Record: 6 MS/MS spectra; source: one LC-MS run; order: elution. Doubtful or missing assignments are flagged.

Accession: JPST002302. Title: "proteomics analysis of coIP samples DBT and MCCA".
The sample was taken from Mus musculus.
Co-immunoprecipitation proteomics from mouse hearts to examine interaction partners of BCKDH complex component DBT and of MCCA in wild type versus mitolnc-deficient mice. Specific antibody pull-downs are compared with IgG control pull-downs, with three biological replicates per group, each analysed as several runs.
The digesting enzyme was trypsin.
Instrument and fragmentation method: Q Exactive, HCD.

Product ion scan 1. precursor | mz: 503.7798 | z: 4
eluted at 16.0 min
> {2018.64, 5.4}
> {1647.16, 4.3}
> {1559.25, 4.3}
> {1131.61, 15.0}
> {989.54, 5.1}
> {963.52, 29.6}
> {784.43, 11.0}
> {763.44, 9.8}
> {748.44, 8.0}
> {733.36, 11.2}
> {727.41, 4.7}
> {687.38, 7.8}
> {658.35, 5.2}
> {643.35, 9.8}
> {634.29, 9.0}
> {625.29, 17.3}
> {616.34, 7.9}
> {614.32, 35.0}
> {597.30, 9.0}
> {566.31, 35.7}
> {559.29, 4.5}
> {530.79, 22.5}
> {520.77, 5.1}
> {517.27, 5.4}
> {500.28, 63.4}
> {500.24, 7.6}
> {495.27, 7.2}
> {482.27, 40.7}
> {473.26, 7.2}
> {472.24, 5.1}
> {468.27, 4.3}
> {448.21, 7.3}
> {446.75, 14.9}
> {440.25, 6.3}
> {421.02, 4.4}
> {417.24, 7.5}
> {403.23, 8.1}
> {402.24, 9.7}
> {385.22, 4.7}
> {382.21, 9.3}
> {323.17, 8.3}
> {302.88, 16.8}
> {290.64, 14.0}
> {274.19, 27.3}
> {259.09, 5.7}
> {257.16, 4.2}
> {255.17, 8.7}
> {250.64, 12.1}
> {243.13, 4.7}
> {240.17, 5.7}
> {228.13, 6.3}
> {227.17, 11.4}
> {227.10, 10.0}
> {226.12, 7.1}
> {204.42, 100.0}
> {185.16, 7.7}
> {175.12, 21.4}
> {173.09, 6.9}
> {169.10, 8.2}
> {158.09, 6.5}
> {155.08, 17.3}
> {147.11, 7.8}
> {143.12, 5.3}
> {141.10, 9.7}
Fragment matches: 175.12 -> y1, 274.19 -> y2, 403.23 -> y3, 500.28 -> y4, 250.64 -> y4++, 614.32 -> y5, 727.41 -> y6, 784.43 -> y7, 763.44 -> b6, 446.75 -> b7++, 963.52 -> b8, 482.27 -> b8++, 530.79 -> b9++, 1131.61 -> b10, 566.31 -> b10++, 643.35 -> b12++, 158.09 -> y1-NH3, 257.16 -> y2-NH3, 385.22 -> y3-H2O, 597.30 -> y5-NH3, 473.26 -> b8-H2O++, 141.10 -> AP-CO internal, 155.08 -> PG internal, 169.10 -> AP internal, 226.12 -> APG internal, 227.10 -> PE internal, 227.17 -> II internal, 228.13 -> IN internal, 243.13 -> IE internal, 259.09 -> EE internal, 323.17 -> PAPG internal, 382.21 -> PGIN internal
Proposed sequence: HQK(+14.02)IIEEAPAPGINPEVR
Assignment confidence: 45%
Close rivals: HQKIIE(+14.02)EAPAPGINPEVR, probability 35%

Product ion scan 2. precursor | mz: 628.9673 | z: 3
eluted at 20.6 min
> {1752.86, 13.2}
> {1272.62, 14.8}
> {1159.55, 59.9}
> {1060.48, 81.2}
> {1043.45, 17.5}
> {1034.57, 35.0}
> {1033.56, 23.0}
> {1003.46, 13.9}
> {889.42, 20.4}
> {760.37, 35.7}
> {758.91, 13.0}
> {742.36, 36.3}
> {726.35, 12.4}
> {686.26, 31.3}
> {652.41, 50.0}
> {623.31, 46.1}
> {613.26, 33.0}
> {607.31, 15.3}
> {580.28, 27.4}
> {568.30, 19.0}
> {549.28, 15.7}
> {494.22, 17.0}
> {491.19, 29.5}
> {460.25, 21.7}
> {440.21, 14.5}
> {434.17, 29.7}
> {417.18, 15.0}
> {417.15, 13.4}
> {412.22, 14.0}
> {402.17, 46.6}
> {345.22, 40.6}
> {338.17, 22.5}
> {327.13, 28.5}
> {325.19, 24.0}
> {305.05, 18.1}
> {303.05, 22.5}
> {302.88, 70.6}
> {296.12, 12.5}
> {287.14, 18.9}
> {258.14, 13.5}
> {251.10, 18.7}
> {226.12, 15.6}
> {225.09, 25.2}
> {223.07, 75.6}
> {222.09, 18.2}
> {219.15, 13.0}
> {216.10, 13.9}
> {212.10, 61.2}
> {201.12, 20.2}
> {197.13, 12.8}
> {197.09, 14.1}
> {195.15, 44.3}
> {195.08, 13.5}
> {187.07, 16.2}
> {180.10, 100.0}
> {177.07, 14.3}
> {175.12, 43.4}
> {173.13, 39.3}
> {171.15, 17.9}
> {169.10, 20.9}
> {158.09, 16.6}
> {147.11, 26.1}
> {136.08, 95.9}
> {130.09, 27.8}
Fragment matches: 175.12 -> y1, 345.22 -> y3, 460.25 -> y4, 623.31 -> y5, 760.37 -> y6, 889.42 -> y7, 1003.46 -> y8, 1060.48 -> y9, 1159.55 -> y10, 580.28 -> y10++, 1272.62 -> y11, 742.36 -> y13++, 287.14 -> b2, 402.17 -> b3, 613.26 -> b5, 726.35 -> b6, 158.09 -> y1-NH3, 1043.45 -> y9-NH3, 325.19 -> PNI internal, 327.13 -> DPN internal, 440.21 -> DPNI internal, 136.08 -> imm. Y
Proposed sequence: (+42.01)-IMDPNIVGNEHYDVAR
Assignment confidence: 85%

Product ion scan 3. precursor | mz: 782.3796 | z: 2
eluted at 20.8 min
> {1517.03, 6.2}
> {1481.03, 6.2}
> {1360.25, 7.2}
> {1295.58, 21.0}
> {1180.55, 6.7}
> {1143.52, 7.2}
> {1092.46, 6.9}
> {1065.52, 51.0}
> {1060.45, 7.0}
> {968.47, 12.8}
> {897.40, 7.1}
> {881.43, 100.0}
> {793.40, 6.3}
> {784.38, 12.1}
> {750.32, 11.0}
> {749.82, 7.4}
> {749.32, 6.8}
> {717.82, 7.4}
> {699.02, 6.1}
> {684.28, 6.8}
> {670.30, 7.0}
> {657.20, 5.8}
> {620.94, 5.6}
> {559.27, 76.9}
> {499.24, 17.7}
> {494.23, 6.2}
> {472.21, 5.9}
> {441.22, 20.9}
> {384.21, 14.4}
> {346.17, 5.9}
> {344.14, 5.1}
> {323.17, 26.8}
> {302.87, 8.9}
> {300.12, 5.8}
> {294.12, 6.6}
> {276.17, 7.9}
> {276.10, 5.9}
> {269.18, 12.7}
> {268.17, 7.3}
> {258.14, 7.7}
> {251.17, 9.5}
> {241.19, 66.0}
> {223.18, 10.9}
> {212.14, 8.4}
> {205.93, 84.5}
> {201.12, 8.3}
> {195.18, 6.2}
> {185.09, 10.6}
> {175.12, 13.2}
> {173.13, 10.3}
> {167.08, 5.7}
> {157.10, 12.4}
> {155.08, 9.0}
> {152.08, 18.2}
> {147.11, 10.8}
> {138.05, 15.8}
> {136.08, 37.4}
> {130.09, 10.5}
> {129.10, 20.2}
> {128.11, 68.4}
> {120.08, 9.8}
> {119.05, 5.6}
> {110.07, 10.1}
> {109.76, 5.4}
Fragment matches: 147.11 -> y1, 559.27 -> y5, 784.38 -> y7, 881.43 -> y8, 441.22 -> y8++, 968.47 -> y9, 1065.52 -> y10, 1180.55 -> y11, 1295.58 -> y12, 269.18 -> b2, 384.21 -> b3, 499.24 -> b4, 129.10 -> y1-H2O, 130.09 -> y1-NH3, 258.14 -> y2-H2O, 670.30 -> y6-NH3, 251.17 -> b2-H2O, 128.11 -> a1, 241.19 -> a2, 155.08 -> PG internal, 157.10 -> PS-CO internal, 167.08 -> PS-H2O internal, 185.09 -> PS internal, 300.12 -> DPS internal, 323.17 -> PPQ internal, 344.14 -> LDD internal
Proposed sequence: (+42.01)-ILDDPSPPQPGEEK
Assignment confidence: 80%

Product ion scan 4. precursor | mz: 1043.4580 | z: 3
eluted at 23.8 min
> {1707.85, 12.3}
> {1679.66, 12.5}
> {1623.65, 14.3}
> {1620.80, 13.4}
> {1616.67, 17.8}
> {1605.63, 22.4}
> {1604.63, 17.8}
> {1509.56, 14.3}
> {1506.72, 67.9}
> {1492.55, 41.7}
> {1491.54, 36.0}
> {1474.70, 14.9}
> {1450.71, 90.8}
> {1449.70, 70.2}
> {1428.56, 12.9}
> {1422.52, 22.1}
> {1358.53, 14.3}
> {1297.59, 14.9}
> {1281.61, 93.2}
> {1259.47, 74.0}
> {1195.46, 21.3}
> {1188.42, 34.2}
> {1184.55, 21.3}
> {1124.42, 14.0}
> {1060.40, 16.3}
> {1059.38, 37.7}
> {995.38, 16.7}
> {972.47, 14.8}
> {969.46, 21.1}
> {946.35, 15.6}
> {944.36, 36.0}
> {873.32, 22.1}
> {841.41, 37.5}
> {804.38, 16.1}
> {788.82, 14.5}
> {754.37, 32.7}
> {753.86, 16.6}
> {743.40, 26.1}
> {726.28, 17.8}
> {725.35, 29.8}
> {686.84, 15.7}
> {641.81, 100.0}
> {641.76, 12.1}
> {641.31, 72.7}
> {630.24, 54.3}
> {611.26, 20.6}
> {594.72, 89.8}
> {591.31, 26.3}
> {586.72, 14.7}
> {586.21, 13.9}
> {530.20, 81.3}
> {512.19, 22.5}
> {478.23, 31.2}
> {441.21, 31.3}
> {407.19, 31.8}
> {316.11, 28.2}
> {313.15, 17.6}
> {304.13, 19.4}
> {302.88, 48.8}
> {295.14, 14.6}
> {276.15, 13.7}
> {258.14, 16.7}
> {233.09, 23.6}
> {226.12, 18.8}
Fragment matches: no assignments
Proposed sequence: no peptide assigned

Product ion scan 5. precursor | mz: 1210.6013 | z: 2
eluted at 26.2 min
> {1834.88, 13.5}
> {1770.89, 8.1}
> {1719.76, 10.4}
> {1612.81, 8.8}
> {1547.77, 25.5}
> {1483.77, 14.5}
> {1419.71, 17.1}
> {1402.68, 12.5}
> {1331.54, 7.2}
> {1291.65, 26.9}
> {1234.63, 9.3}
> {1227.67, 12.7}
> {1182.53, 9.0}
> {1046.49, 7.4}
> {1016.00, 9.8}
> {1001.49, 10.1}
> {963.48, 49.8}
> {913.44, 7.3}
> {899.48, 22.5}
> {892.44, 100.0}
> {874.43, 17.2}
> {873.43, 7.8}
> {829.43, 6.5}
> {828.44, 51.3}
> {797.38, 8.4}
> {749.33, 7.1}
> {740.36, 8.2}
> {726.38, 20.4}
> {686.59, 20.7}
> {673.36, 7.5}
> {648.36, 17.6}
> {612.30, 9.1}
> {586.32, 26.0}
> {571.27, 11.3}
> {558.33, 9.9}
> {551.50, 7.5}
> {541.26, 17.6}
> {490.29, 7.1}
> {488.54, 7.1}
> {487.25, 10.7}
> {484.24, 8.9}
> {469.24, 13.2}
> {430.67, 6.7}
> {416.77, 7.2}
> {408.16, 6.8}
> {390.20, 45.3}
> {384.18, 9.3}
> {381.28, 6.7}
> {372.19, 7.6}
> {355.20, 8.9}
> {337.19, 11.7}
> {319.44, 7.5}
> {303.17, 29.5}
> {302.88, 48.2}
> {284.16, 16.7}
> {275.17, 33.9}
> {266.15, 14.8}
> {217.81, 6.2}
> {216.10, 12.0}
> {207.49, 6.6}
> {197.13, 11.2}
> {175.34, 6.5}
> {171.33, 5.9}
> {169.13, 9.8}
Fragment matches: 490.29 -> y4, 648.36 -> y6, 892.44 -> y8, 963.48 -> y9, 1234.63 -> y12, 1291.65 -> y13, 1419.71 -> y14, 1547.77 -> y16, 874.43 -> y18++, 1834.88 -> y19, 1016.00 -> y21++, 303.17 -> b2, 390.20 -> b3, 487.25 -> b4, 586.32 -> b5, 673.36 -> b6, 873.43 -> b8, 1001.49 -> b10, 828.44 -> y8-CH4SO, 899.48 -> y9-CH4SO, 1402.68 -> y14-NH3, 1483.77 -> y16-CH4SO, 1612.81 -> y17-CH4SO, 1770.89 -> y19-CH4SO, 372.19 -> b3-H2O, 469.24 -> b4-H2O, 726.38 -> b7-H2O, 275.17 -> a2, 558.33 -> a5, 169.13 -> PV-CO internal, 197.13 -> PV internal, 216.10 -> GGT internal, 266.15 -> SPV-H2O internal, 284.16 -> SPV internal, 355.20 -> PVSA internal, 484.24 -> PVSAE internal, 541.26 -> PVSAEG internal
Proposed sequence: (+26.02)-YLSPVSAEGAQGGTIAPM(+15.99)TGTIEK
Assignment confidence: 75%
Close rivals: (+26.02)-YLSPVSAEGAQGGTIAP(+15.99)MTGTIEK, probability 15%

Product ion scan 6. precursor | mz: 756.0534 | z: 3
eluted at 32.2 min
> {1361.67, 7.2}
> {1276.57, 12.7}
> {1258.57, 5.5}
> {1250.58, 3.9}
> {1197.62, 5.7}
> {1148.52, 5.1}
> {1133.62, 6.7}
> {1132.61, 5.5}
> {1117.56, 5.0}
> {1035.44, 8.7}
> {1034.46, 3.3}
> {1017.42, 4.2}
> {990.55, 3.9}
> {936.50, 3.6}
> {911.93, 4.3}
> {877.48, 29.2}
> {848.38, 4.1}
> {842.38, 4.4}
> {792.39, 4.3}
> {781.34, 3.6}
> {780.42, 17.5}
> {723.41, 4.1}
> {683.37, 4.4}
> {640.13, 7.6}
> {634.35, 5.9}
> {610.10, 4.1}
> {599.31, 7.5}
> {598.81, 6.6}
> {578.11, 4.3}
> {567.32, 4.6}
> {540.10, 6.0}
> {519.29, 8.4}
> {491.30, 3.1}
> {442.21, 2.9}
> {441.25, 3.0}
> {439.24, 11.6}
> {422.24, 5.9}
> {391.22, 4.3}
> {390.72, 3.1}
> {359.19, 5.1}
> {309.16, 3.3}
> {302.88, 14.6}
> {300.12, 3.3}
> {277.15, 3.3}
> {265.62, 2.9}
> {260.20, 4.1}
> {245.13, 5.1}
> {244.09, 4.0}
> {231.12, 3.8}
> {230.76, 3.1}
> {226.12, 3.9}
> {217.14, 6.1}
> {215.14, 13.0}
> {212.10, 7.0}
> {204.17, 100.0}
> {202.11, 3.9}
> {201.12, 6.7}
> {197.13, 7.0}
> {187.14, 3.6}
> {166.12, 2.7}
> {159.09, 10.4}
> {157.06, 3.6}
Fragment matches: 359.19 -> y3, 683.37 -> y6, 780.42 -> y7, 390.72 -> y7++, 877.48 -> y8, 439.24 -> y8++, 990.55 -> y9, 1035.44 -> b9, 1148.52 -> b10, 1276.57 -> b11, 1017.42 -> b9-H2O, 1258.57 -> b11-H2O, 309.16 -> PPN internal, 422.24 -> PPNL internal, 519.29 -> PPPNL internal, 159.09 -> imm. W
Proposed sequence: EIWGVEPSDLQIPPPNLPKD with a sodium ion in place of a proton (+21.982 Da) (unlocalised)
Assignment confidence: 40%